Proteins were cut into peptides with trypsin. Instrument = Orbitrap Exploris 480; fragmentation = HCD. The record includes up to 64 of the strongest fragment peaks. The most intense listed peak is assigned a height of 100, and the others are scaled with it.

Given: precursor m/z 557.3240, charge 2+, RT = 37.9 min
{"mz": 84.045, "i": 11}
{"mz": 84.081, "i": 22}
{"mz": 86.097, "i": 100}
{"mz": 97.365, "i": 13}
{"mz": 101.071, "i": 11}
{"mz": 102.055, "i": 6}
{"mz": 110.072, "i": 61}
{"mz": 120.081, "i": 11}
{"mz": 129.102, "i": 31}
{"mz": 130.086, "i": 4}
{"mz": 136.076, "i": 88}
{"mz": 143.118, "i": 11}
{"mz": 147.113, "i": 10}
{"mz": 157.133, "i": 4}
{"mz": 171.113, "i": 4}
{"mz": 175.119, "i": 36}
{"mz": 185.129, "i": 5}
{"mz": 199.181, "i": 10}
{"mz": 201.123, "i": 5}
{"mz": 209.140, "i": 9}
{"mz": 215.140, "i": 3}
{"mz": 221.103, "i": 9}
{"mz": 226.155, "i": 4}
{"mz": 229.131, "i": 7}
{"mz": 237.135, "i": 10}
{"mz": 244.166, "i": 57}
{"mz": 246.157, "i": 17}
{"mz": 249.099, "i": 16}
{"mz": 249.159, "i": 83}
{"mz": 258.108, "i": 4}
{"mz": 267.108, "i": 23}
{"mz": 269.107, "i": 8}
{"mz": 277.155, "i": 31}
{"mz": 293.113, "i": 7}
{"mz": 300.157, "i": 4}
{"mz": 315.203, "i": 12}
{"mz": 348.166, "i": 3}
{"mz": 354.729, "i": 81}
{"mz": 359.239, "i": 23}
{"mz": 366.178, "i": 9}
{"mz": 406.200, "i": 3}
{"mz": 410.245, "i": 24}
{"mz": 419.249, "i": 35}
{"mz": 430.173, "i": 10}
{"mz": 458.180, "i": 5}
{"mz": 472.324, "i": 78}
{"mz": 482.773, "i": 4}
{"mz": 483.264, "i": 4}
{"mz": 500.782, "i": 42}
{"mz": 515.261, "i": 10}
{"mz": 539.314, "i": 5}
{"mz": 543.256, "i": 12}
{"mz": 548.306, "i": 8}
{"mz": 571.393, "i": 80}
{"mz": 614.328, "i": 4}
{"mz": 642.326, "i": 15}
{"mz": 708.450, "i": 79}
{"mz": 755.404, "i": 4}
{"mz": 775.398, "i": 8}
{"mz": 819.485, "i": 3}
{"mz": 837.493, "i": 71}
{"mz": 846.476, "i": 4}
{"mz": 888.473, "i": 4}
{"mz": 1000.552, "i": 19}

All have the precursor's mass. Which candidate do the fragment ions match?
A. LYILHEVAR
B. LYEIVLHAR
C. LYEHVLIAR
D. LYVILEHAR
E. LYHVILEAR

Answer: C
Number of matched b and y ions: 7 for A, 10 for B, 16 for C, 7 for D and 7 for E.

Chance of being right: 0.99
Peak labels:
| m/z | ion |
|---|---|
| 84.045 | imm. E-H2O |
| 86.097 | imm. L/I |
| 102.055 | imm. E |
| 110.072 | imm. H |
| 136.076 | imm. Y |
| 157.133 | internal IA-CO |
| 175.119 | y1 |
| 185.129 | internal IA |
| 209.140 | internal HV-CO |
| 229.131 | y2-NH3 |
| 237.135 | internal HV |
| 246.157 | y2 |
| 249.099 | internal EH-H2O |
| 249.159 | a2 |
| 267.108 | internal EH |
| 277.155 | b2 |
| 293.113 | internal YE |
| 348.166 | internal EHV-H2O |
| 354.729 | y6^2 |
| 359.239 | y3 |
| 366.178 | internal EHV |
| 406.200 | b3 |
| 410.245 | y7-H2O^2 |
| 419.249 | y7^2 |
| 430.173 | internal YEH |
| 472.324 | y4 |
| 500.782 | y8^2 |
| 515.261 | a4 |
| 543.256 | b4 |
| 571.393 | y5 |
| 614.328 | a5 |
| 642.326 | b5 |
| 708.450 | y6 |
| 755.404 | b6 |
| 819.485 | y7-H2O |
| 837.493 | y7 |
| 1000.552 | y8 |